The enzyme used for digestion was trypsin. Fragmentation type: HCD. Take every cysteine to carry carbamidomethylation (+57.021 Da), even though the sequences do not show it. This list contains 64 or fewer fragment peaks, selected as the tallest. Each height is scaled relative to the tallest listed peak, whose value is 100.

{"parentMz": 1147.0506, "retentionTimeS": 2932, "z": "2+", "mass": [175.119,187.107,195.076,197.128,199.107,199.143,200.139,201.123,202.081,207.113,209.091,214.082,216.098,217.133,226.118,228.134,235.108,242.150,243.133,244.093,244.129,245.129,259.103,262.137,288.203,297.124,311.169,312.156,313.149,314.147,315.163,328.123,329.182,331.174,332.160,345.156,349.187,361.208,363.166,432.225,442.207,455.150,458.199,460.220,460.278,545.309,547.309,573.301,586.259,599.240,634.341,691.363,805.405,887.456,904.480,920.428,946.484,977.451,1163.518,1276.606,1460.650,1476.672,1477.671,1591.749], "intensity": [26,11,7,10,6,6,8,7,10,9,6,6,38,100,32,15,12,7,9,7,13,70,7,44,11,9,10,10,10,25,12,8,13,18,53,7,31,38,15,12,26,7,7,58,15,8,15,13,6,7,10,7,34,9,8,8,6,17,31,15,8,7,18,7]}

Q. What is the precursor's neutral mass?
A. Taking the proton mass 1.00728 off the m/z and then multiplying by 2 gives 2292.087 Da.

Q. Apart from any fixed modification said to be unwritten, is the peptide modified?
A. No, none.

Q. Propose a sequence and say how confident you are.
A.
  GSVPFSQISNLGEGDGGGSSVVDK	0.99

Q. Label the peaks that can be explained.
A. y(2) 262.14; y(3) 361.21; y(4) 460.28; y(5) 547.31; y(6) 634.34; y(7) 691.36; y(9) 805.41; y(10) 920.43; y(11) 977.45; y(13) 1163.52; y(14) 1276.61; y(16) 1477.67; b(3) 244.13; y(16)-NH3 1460.65; b(3)-H2O 226.12; int(GGS) 202.08; int(GEG) 244.09; int(GGGS) 259.10; int(SQI-H2O) 311.17; int(PFS-H2O) 314.15; int(SQI) 329.18; int(PFS) 332.16; int(FSQ-H2O) 345.16; int(FSQ) 363.17; int(PFSQ) 460.22; int(PFSQI) 573.30

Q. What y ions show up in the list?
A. y2, y3, y4, y5, y6, y7, y9, y10, y11, y13, y14 and y16.

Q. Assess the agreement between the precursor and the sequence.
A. The calculated value is m/z 1147.0508, and the resulting error is -0.1 ppm.

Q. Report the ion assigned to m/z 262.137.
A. The annotation at m/z 262.137 is y(2), which stands for the last 2 residues (DK), charge 1+.

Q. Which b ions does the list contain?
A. b3.